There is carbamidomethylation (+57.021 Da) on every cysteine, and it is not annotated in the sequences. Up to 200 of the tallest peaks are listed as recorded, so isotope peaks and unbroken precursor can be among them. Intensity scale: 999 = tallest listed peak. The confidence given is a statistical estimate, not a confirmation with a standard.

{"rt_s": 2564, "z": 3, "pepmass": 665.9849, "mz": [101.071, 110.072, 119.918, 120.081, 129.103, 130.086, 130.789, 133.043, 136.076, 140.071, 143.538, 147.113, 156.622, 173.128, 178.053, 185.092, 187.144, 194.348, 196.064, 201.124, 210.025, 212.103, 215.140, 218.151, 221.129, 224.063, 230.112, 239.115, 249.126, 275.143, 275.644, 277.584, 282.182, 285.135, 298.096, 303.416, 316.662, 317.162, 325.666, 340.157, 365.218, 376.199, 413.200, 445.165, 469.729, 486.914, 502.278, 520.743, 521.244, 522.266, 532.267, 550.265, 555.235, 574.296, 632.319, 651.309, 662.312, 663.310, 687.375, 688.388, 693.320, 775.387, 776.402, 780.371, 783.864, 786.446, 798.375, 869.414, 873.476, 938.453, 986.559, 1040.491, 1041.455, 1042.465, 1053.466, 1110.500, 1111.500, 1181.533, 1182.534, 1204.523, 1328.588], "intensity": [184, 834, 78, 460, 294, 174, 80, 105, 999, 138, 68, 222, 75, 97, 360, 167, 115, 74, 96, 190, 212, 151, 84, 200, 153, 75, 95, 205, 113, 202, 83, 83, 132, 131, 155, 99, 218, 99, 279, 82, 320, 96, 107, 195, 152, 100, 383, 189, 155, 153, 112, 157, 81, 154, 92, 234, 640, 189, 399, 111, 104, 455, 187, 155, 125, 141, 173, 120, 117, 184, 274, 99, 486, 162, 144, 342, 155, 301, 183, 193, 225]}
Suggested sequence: QTVTHTFAGDYLCHFAK
Reliability: confident
Modifications: only the fixed ones | Monoisotopic mass: 1994.9309 Da | Precursor mass error: +1.0 ppm | Share of listed intensity explained: 69% | Backbone bonds with an ion: 13 of 16 | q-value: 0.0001
Peak annotations: imm Y = 136.076; imm H = 110.072; y5 = 662.312; b10-NH3 = 1041.455; imm F = 120.081; y6 = 775.387; y4 = 502.278; y9 = 1110.500; y3 = 365.218; y10 = 1181.533; y1-H2O = 129.103; b6-H2O²⁺ = 325.666; b6-NH3 = 651.309; y11 = 1328.588; y1 = 147.113; int(TH) = 239.115; b5-H2O²⁺ = 275.143; y2 = 218.151; int(CHF) = 445.165; b11-NH3 = 1204.523; y2-NH3 = 201.124; b10-H2O²⁺ = 520.743; y5+i = 663.310; a1 = 101.071; y7 = 938.453; y10+i = 1182.534; y1-NH3 = 130.086; b7-NH3 = 798.375; b10-NH3+i = 1042.465; b5-NH3 = 550.265; y9+i = 1111.500; int(CH) = 298.096; b10-H2O²⁺+i = 521.244; y7²⁺ = 469.729; b2-H2O = 212.103; y8 = 1053.466; int(HF) = 285.135; y13²⁺ = 783.864; b8-NH3 = 869.414; b4-NH3 = 413.200; imm C(cam) = 133.043; b10-H2O = 1040.491; b2 = 230.112; b5-H2O²⁺+i = 275.644

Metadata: The digesting enzyme was trypsin. Instrument = Q Exactive; fragmentation = HCD.